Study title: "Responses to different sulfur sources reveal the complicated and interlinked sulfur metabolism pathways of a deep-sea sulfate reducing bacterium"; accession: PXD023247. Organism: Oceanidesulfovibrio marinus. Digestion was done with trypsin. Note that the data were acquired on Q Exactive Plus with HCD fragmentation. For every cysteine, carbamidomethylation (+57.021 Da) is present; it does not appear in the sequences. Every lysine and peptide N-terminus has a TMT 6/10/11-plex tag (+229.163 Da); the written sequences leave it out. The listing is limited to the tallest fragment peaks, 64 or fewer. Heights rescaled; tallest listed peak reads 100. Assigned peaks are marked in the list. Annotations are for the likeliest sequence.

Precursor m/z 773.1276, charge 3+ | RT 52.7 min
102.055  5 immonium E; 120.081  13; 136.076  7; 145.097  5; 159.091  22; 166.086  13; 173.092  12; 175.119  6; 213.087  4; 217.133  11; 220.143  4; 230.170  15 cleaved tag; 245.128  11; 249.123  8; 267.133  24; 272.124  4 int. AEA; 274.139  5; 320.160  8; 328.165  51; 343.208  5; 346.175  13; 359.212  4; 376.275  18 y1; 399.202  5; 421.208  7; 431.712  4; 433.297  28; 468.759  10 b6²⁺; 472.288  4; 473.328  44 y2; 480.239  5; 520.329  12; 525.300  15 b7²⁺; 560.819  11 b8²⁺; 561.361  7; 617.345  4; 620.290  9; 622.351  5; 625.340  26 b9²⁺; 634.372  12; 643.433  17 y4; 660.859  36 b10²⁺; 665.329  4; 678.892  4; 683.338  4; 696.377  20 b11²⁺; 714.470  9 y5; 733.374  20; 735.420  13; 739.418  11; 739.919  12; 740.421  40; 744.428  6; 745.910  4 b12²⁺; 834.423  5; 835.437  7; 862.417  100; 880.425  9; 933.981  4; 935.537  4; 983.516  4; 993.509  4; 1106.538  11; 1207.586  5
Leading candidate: HVQDLNLAEAAVLAGLPK (prob. 99%)
Modified residues: only the fixed ones; Calculated mass: 2316.3571 Da; Error: +1.7 ppm; Explained intensity: 28%; Bond coverage: 11 of 17; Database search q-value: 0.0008; Organism: Oceanidesulfovibrio marinus; Observed mass: 2316.361 Da; Stretches of unproven order: H1-N6, G15-L16